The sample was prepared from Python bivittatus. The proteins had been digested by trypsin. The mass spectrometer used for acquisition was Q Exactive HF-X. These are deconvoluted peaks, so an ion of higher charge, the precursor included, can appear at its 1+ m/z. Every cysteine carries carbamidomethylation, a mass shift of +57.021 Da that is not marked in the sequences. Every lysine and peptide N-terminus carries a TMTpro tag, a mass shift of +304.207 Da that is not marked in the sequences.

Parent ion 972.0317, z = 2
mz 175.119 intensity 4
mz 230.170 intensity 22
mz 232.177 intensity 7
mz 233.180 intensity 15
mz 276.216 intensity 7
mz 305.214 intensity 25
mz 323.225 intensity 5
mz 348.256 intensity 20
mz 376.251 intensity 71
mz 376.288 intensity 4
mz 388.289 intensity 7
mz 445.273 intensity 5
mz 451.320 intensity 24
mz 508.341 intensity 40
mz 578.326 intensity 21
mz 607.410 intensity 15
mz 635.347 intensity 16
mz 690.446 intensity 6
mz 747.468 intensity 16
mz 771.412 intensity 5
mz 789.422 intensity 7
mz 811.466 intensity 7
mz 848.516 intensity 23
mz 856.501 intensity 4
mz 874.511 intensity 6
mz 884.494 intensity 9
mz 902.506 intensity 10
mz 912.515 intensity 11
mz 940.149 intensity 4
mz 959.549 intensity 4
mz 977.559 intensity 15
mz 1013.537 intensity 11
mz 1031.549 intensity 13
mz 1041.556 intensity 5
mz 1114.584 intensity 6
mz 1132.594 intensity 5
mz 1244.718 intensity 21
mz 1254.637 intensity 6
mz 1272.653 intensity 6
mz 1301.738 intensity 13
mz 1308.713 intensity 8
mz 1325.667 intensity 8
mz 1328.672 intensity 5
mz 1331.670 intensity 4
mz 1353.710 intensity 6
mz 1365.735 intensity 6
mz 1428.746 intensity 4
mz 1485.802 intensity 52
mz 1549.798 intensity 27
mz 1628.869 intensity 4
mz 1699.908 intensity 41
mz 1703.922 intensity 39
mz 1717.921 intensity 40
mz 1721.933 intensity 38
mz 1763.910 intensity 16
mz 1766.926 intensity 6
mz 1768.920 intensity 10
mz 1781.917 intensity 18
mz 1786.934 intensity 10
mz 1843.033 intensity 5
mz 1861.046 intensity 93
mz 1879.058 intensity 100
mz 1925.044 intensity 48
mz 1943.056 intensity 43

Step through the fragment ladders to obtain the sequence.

With a charge of 2+, the precursor at m/z 972.0317 amounts to 1942.049 Da as a neutral molecule.

Here is the y series, read from the C-terminus and starting from water plus a proton (19.018):
y1 451.320: +432.302 = K(+304.21)
y2 508.341: +57.021 = G
y3 607.410: +99.069 = V
y5 811.466: +204.056 = a gap that fits G + M(+15.99) (order open)
y6 912.515: +101.049 = T
y7 1041.556: +129.041 = E
y 1308.713: +267.157 = a gap of unknown composition
y 1365.735: +57.022 = G
End of the y ladder to MH+: 577.32 = a gap that fits C(+57.02) + L/I, or S + W, after taking off the terminal +304.21 (order open)

b series, N-terminal residue first, counted from a proton (1.007):
b1 376.251: +375.244 = A with the terminal +304.21
b 578.326: +202.075 = a gap that fits A + M, or D + S (order open)
b 635.347: +57.021 = G
b 789.422: +154.075 = a gap that fits G + P (order open)
b 902.506: +113.084 = L/I
b 1031.549: +129.043 = E
b 1132.594: +101.045 = T

So far the sequence reads A<202.075>G<154.075>LET<204.056>VGK, with masses in place of the unread parts. L is written for L/I.

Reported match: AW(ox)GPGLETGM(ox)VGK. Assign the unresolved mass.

W(ox) weighs 202.074, for the gap of 202.075.
PG weighs 154.074, for the gap of 154.075.
GM(ox) weighs 204.057, for the gap of 204.056.
Total: 1942.048 Da calculated, 1942.049 Da from the precursor.

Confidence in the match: 0.90
Interpreted peaks: y1 451.320 | y2 508.341 | y3 607.410 | y5 811.466 | y6 912.515 | y7 1041.556 | y10 1308.713 | y11 1365.735 | b1 376.251 | b2 578.326 | b3 635.347 | b5 789.422 | b6 902.506 | b7 1031.549 | b8 1132.594 | y4-CH4SO 690.446 | y5-CH4SO 747.468 | y6-CH4SO 848.516 | y7-CH4SO 977.559 | y10-CH4SO 1244.718 | y11-CH4SO 1301.738 | y12-H2O 1549.798 | b5-H2O 771.412 | b6-H2O 884.494 | b7-H2O 1013.537 | b8-H2O 1114.584 | b10-CH4SO 1272.653 | b12-CH4SO 1428.746 | a1 348.256 | a6 874.511 | precursor 1943.056 | cleaved tag 305.214